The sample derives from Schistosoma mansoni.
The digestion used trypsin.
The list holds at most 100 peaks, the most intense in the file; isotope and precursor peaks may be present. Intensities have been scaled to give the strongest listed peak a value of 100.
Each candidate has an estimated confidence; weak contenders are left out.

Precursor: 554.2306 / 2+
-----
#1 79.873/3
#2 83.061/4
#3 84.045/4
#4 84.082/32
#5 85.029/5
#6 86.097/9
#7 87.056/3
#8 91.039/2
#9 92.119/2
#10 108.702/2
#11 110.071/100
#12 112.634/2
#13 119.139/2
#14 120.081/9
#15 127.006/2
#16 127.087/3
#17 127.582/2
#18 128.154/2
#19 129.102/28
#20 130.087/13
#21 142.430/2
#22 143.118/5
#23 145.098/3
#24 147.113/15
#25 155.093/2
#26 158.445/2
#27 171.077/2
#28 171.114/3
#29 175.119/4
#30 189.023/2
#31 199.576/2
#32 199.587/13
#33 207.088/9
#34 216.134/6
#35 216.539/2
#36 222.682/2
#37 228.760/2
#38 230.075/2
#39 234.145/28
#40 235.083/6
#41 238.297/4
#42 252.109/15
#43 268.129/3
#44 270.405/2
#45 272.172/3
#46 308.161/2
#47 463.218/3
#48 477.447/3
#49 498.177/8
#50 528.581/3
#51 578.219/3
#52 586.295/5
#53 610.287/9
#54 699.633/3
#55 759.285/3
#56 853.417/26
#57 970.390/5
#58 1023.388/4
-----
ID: HNMDFNDSK
How sure: confident
Alternatives: n/a
PTMs: none
Formula: C45H66N14O17S
Calculated mass: 1106.4451 Da
Intensity explained: 63%
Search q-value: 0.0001
Source protein: Neuroblast differentiation-associated protein AHNAK (A0A913KUR9)
Observed mass: 1106.447 Da
Order not fixed by the main ion series: M3-D4
Ion assignments: {"84.082": "immonium K-NH3", "87.056": "immonium N", "110.071": "immonium H", "120.081": "immonium F", "129.102": "y1-H2O+", "130.087": "y1-NH3+", "147.113": "y1+", "216.134": "y2-H2O+", "234.145": "y2+", "235.083": "b2-NH3+", "252.109": "b2+", "463.218": "y4+", "498.177": "b4+", "610.287": "y5+", "759.285": "b6+", "970.390": "y8+"}